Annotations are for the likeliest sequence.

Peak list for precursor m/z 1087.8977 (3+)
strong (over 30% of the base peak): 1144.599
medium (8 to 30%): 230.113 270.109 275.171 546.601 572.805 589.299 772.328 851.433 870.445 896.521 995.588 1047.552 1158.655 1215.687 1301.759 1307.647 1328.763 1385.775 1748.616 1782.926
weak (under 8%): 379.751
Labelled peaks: {"int(TQ)": 230.113, "int(GPD)": 270.109, "y3": 275.171, "y12^2+": 572.805, "y7": 589.299, "y9": 851.433, "b8": 896.521, "b9": 995.588, "y11": 1047.552, "y12": 1144.599, "b10": 1158.655, "b11": 1215.687, "y13": 1307.647, "b12": 1328.763, "b13": 1385.775}
Proposed sequence: TELTRPVVVYGIGPDGATQYPPVYVAAGDGAK
Est. probability: 0.90
PTMs: none | Calculated monoisotopic mass: 3260.6717 Da | Mass error: -0.1 ppm | Bonds covered: 12 of 31 | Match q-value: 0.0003 | Protein match: Uncharacterized protein (CHLRE_06g254600v5, A0A2K3DM91) | Protein positions: 934-965 | Organism: Chlamydomonas reinhardtii | Observed mass: 3260.671 Da

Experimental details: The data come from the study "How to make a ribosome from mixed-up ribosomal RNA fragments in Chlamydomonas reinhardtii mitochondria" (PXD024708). The sample originates from Chlamydomonas reinhardtii. Proteolytic enzyme: trypsin. MS used: Q Exactive.